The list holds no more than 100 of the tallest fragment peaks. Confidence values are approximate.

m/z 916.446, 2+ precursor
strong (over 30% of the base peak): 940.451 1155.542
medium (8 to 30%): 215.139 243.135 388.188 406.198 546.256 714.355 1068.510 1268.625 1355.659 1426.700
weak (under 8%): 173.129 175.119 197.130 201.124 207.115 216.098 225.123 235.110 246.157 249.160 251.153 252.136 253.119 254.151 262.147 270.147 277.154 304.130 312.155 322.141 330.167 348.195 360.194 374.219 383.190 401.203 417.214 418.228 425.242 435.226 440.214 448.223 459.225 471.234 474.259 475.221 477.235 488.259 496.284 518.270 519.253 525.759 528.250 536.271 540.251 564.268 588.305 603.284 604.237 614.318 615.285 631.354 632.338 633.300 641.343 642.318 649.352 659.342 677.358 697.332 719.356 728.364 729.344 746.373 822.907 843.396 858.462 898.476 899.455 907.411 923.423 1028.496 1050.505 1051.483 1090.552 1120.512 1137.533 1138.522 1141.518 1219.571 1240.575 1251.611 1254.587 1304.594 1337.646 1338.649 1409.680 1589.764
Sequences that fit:
1. ELYASLSQPEPENQAR, probability 0.99
Monoisotopic mass: 1830.8748 Da
Intensity explained: 79%
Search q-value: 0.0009
From protein: Perilipin (692833, Q2F665)
Protein positions: 236-251
Observed mass: 1830.877 Da
Residues whose order the peaks leave open: E1-L2, P11-E12
Annotated peaks: 173.13 (internal-SL-CO), 175.12 (y1+), 201.12 (internal-SL), 207.12 (internal-YA-CO), 215.14 (a2+), 216.10 (internal-SQ), 225.12 (b2-H2O+), 235.11 (internal-YA), 243.14 (b2+), 246.16 (y2+), 249.16 (internal-LY-CO), 277.15 (internal-LY), 304.13 (internal-YAS-H2O), 322.14 (internal-YAS), 348.20 (internal-LYA), 374.22 (y3+), 388.19 (b3-H2O+), 406.20 (b3+), 435.23 (internal-LYAS), 459.23 (b4-H2O+), 471.23 (y4-NH3+), 477.24 (b4+), 488.26 (y4+), 525.76 (y9-H2O++), 536.27 (a5+), 546.26 (b5-H2O+), 564.27 (b5+), 659.34 (b6-H2O+), 677.36 (b6+), 697.33 (y6-NH3+), 714.36 (y6+), 746.37 (b7-H2O+), 843.40 (y7+), 923.42 (y8-NH3+), 940.45 (y8+), 1050.51 (y9-H2O+), 1051.48 (y9-NH3+), 1068.51 (y9+), 1137.53 (y10-H2O+), 1138.52 (y10-NH3+), 1155.54 (y10+), 1251.61 (y11-NH3+), 1268.63 (y11+), 1337.65 (y12-H2O+), 1338.65 (y12-H2O+ M+1), 1355.66 (y12+), 1409.68 (y13-NH3+), 1426.70 (y13+), 1589.76 (y14+)

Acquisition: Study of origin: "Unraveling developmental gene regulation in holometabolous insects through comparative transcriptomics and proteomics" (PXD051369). Species: Bombyx mori. Sample conditions: material: whole animal; time: pupa, day 3 post-pupation; stage: pupa. The protein sample was treated with trypsin for digestion. How were the spectra acquired? On Orbitrap Exploris 480, using HCD.